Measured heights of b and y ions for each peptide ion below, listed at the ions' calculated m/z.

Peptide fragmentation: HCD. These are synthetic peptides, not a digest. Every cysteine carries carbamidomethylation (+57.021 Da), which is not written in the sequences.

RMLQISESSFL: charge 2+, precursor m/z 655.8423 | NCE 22
1032.514 ; intensité 1.00 [b9]
590.295 ; intensité 0.73 [b10 2+]
279.170 ; intensité 0.49 [y2]
1179.583 ; intensité 0.49 [b10]
642.376 ; intensité 0.41 [b5]
132.102 ; intensité 0.32 [y1]
858.450 ; intensité 0.30 [b7]
945.482 ; intensité 0.24 [b8]
529.292 ; intensité 0.16 [b4]
453.234 ; intensité 0.11 [y4]
473.245 ; intensité 0.11 [b8 2+]
669.309 ; intensité 0.11 [y6]
729.408 ; intensité 0.11 [b6]
366.202 ; intensité 0.08 [y3]
429.729 ; intensité 0.08 [b7 2+]
516.761 ; intensité 0.08 [b9 2+]
782.393 ; intensité 0.08 [y7]
401.233 ; intensité 0.05 [b3]
582.277 ; intensité 0.05 [y5]
365.207 ; intensité 0.03 [b6 2+]

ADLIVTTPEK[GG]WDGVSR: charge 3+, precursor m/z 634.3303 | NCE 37
594.294 ; intensité 1.00 [y9 2+]
418.241 ; intensité 0.74 [y4]
1187.580 ; intensité 0.73 [y9]
300.155 ; intensité 0.58 [b3]
719.347 ; intensité 0.50 [y6]
961.485 ; intensité 0.35 [y7]
533.268 ; intensité 0.31 [y5]
1090.528 ; intensité 0.24 [y8]
187.071 ; intensité 0.20 [b2]
262.151 ; intensité 0.12 [y2]
644.818 ; intensité 0.12 [y10 2+]
175.119 ; intensité 0.11 [y1]
1288.628 ; intensité 0.10 [y10]
1389.676 ; intensité 0.10 [y11]
413.239 ; intensité 0.08 [b4]
481.246 ; intensité 0.06 [y7 2+]
361.219 ; intensité 0.03 [y3]
512.308 ; intensité 0.02 [b5]
545.767 ; intensité 0.02 [y8 2+]

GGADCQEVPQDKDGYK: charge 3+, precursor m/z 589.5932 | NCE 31
950.458 ; intensité 1.00 [y8]
475.733 ; intensité 0.97 [y8 2+]
791.346 ; intensité 0.30 [y13 2+]
733.833 ; intensité 0.24 [y12 2+]
186.087 ; intensité 0.17 [b3]
367.198 ; intensité 0.16 [y3]
525.267 ; intensité 0.16 [y9 2+]
725.346 ; intensité 0.15 [y6]
653.817 ; intensité 0.14 [y11 2+]
301.114 ; intensité 0.12 [b4]
589.788 ; intensité 0.12 [y10 2+]
1049.526 ; intensité 0.11 [y9]
718.246 ; intensité 0.09 [b7]
115.050 ; intensité 0.08 [b2]
853.405 ; intensité 0.08 [y7]
147.113 ; intensité 0.07 [y1]
610.320 ; intensité 0.07 [y5]
826.865 ; intensité 0.07 [y14 2+]
461.145 ; intensité 0.05 [b5]
482.225 ; intensité 0.05 [y4]
1178.569 ; intensité 0.04 [y10]
589.203 ; intensité 0.03 [b6]
427.206 ; intensité 0.01 [y7 2+]

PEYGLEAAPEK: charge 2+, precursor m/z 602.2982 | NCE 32
373.208 ; intensité 1.00 [y3]
227.103 ; intensité 0.97 [b2]
977.494 ; intensité 0.61 [y9]
814.430 ; intensité 0.32 [y8]
1106.536 ; intensité 0.25 [y10]
444.245 ; intensité 0.22 [y4]
515.282 ; intensité 0.18 [y5]
644.325 ; intensité 0.18 [y6]
147.113 ; intensité 0.15 [y1]
390.166 ; intensité 0.13 [b3]
560.271 ; intensité 0.08 [b5]
757.409 ; intensité 0.08 [y7]
276.155 ; intensité 0.07 [y2]
447.187 ; intensité 0.07 [b4]
760.351 ; intensité 0.07 [b7]
831.388 ; intensité 0.07 [b8]
689.314 ; intensité 0.06 [b6]
258.145 ; intensité 0.05 [y5 2+]

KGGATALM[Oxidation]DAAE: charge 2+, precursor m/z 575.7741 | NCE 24
466.729 ; intensité 1.00 [b10 2+]
431.210 ; intensité 0.72 [b9 2+]
932.451 ; intensité 0.65 [b10]
219.098 ; intensité 0.63 [y2]
148.060 ; intensité 0.60 [y1]
1003.488 ; intensité 0.48 [b11]
502.247 ; intensité 0.42 [b11 2+]
861.413 ; intensité 0.21 [b9]
599.351 ; intensité 0.17 [b7]
746.387 ; intensité 0.14 [b8]
373.697 ; intensité 0.12 [b8 2+]
486.267 ; intensité 0.10 [b6]
405.162 ; intensité 0.06 [y4]
415.230 ; intensité 0.06 [b5]
552.197 ; intensité 0.06 [y5]
314.182 ; intensité 0.04 [b4]
665.281 ; intensité 0.04 [y6]
290.135 ; intensité 0.03 [y3]

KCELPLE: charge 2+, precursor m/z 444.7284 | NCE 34
148.060 ; intensité 1.00 [y1]
531.260 ; intensité 1.00 [b4]
261.145 ; intensité 0.17 [y2]
628.312 ; intensité 0.17 [b5]
741.396 ; intensité 0.14 [b6]
358.197 ; intensité 0.11 [y3]
418.175 ; intensité 0.11 [b3]
600.324 ; intensité 0.07 [y5]
289.133 ; intensité 0.05 [b2]
314.660 ; intensité 0.03 [b5 2+]

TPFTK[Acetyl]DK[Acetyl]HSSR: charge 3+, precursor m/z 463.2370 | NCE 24
595.302 ; intensité 1.00 [y9 2+]
521.767 ; intensité 0.57 [y8 2+]
328.677 ; intensité 0.34 [y5 2+]
643.828 ; intensité 0.34 [y10 2+]
471.244 ; intensité 0.21 [y7 2+]
199.108 ; intensité 0.16 [b2]
349.183 ; intensité 0.11 [y3]
486.242 ; intensité 0.10 [y4]
175.119 ; intensité 0.07 [y1]
732.356 ; intensité 0.07 [b6]
771.374 ; intensité 0.05 [y6]
243.625 ; intensité 0.03 [y4 2+]
262.151 ; intensité 0.03 [y2]
346.176 ; intensité 0.03 [b3]
656.347 ; intensité 0.03 [y5]
386.191 ; intensité 0.02 [y6 2+]
447.224 ; intensité 0.02 [b4]
941.480 ; intensité 0.02 [y7]

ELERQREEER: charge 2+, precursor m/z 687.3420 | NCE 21
243.134 ; intensité 1.00 [b2]
1131.550 ; intensité 0.64 [y8]
1002.508 ; intensité 0.57 [y7]
372.177 ; intensité 0.29 [b3]
566.279 ; intensité 0.28 [y8 2+]
175.119 ; intensité 0.18 [y1]

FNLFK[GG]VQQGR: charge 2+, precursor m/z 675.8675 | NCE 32
262.119 ; intensité 1.00 [b2]
976.532 ; intensité 0.95 [y7]
587.326 ; intensité 0.87 [y5]
829.464 ; intensité 0.85 [y6]
488.258 ; intensité 0.53 [y4]
1089.616 ; intensité 0.40 [y8]
375.203 ; intensité 0.35 [b3]
360.199 ; intensité 0.22 [y3]
232.140 ; intensité 0.17 [y2]
488.770 ; intensité 0.17 [y7 2+]
545.312 ; intensité 0.16 [y8 2+]
415.236 ; intensité 0.07 [y6 2+]
602.333 ; intensité 0.06 [y9 2+]
764.409 ; intensité 0.06 [b5]
175.119 ; intensité 0.05 [y1]
863.477 ; intensité 0.04 [b6]
1203.659 ; intensité 0.04 [y9]
522.271 ; intensité 0.03 [b4]
991.536 ; intensité 0.01 [b7]

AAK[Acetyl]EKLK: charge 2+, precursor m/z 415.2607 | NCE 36
147.113 ; intensité 1.00 [y1]
260.197 ; intensité 0.50 [y2]
517.334 ; intensité 0.39 [y4]
687.440 ; intensité 0.36 [y5]
313.187 ; intensité 0.31 [b3]
379.742 ; intensité 0.24 [y6 2+]
344.224 ; intensité 0.22 [y5 2+]
388.292 ; intensité 0.19 [y3]
758.477 ; intensité 0.19 [y6]
143.081 ; intensité 0.15 [b2]

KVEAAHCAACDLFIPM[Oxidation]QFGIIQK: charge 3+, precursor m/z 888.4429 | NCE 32
607.258 ; intensité 1.00 [b11 2+]
1077.576 ; intensité 0.87 [y9]
663.800 ; intensité 0.72 [b12 2+]
539.292 ; intensité 0.52 [y9 2+]
737.334 ; intensité 0.45 [b13 2+]
1473.661 ; intensité 0.17 [b13]
558.361 ; intensité 0.15 [y5]
1586.745 ; intensité 0.14 [b14]
1213.509 ; intensité 0.13 [b11]
1326.593 ; intensité 0.12 [b12]
636.346 ; intensité 0.11 [b6]
705.429 ; intensité 0.11 [y6]
938.451 ; intensité 0.11 [b9]
1190.660 ; intensité 0.10 [y10]
388.255 ; intensité 0.09 [y3]
793.876 ; intensité 0.09 [b14 2+]
833.488 ; intensité 0.09 [y7]
147.113 ; intensité 0.08 [y1]
275.171 ; intensité 0.08 [y2]
469.729 ; intensité 0.07 [b9 2+]
867.414 ; intensité 0.07 [b8]
549.745 ; intensité 0.06 [b10 2+]
434.211 ; intensité 0.05 [b8 2+]
595.834 ; intensité 0.05 [y10 2+]
796.377 ; intensité 0.05 [b7]
980.523 ; intensité 0.05 [y8]
499.287 ; intensité 0.04 [b5]
1098.482 ; intensité 0.04 [b10]
1337.729 ; intensité 0.04 [y11]
228.171 ; intensité 0.02 [b2]
357.213 ; intensité 0.02 [b3]
398.692 ; intensité 0.02 [b7 2+]
428.250 ; intensité 0.02 [b4]
490.765 ; intensité 0.02 [y8 2+]
501.340 ; intensité 0.02 [y4]